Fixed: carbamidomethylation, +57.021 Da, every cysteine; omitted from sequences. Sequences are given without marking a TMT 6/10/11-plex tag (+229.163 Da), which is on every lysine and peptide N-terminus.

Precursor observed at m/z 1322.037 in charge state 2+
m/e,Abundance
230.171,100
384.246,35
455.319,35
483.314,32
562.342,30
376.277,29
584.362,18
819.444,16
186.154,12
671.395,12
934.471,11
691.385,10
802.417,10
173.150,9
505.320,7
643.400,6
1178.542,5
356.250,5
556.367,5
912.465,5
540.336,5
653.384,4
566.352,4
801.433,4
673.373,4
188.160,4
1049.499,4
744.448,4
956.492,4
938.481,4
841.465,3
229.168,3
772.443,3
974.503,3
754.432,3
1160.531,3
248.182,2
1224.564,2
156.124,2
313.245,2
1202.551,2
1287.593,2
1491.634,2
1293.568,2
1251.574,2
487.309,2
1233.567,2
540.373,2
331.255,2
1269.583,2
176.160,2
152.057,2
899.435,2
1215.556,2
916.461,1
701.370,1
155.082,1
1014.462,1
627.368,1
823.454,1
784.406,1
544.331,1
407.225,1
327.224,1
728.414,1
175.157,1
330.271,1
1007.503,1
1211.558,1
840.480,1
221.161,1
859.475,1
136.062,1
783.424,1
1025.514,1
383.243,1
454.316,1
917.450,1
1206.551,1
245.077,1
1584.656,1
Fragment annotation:
* 376.277 = y1
* 505.320 = y2
* 562.342 = y3
* 691.385 = y4
* 819.444 = y5
* 934.471 = y6
* 1049.499 = y7
* 1178.542 = y8
* 1293.568 = y9
* 327.224 = b1
* 384.246 = b2
* 483.314 = b3
* 584.362 = b4
* 671.395 = b5
* 772.443 = b6
* 487.309 = y2-H2O
* 544.331 = y3-H2O
* 673.373 = y4-H2O
* 801.433 = y5-H2O
* 802.417 = y5-NH3
* 916.461 = y6-H2O
* 917.450 = y6-NH3
* 1160.531 = y8-H2O
* 1491.634 = y11-H3PO4
* 566.352 = b4-H2O
* 653.384 = b5-H2O
* 754.432 = b6-H2O
* 841.465 = b7-H3PO4
* 956.492 = b8-H3PO4
* 356.250 = a2
* 455.319 = a3
* 556.367 = a4
* 643.400 = a5
* 744.448 = a6
* 245.077 = ED internal
* 230.171 = whole tag
Call: PGVTSTS[Phospho]DS[Phospho]EDEDDQEGEK (highly likely, 90%); alternatively PGVTST[Phospho]SDS[Phospho]EDEDDQEGEK (less likely, 5%)
The fragments leave the site open.
Calculated monoisotopic mass: 2642.0563 Da; Protein: PC4 and SFRS1-interacting protein (Psip1, Q99JF8); Location: 266-284; Neutral mass: 2642.059 Da; Order taken from the database: S7-E10

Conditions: Sample species: Mus musculus. Experimental condition: strain: C57BL/6J; material: pancreatic islets.